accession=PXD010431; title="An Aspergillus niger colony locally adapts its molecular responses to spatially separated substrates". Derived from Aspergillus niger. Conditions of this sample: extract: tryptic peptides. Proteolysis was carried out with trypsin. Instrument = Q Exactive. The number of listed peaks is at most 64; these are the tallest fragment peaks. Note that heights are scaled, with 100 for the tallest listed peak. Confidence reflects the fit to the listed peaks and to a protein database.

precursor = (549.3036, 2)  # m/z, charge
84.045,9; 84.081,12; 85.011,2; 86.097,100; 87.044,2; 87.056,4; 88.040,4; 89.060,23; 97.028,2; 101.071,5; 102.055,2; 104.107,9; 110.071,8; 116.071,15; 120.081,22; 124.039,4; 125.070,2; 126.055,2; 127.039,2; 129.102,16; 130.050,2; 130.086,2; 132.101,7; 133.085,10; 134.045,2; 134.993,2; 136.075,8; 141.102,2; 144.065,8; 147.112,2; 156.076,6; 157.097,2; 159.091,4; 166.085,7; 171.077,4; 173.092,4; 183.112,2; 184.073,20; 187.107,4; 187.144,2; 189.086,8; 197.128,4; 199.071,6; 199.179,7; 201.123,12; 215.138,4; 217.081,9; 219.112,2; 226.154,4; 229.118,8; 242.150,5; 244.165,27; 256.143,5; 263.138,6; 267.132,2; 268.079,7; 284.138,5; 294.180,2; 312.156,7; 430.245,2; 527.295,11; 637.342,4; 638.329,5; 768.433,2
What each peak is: Q-NH3 immonium (84.05), K-NH3 immonium (84.08), L/I immonium (86.10), a1 (88.04), Q immonium (101.07), y1-H2O (129.10), y1-NH3 (130.09), y1 (147.11), W immonium (159.09), a2 (189.09), b2-H2O (199.07), b2 (217.08), y2-H2O (226.15), y2 (244.17), b3-H2O (312.16), y3 (430.25), y4 (527.30), y5-NH3 (638.33), y6 (768.43)
Match: DTIIQPWPK (prob. 0.99)
Modifications: none
Molecular formula: C52H80N12O14
Precursor error: +0.9 ppm
Backbone bonds with an ion: 6 of 8
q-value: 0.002
Neutral mass: 1096.593 Da
Cleavage: one end was not made by the enzyme
Stretches of unproven order: D1-T2, I4-Q5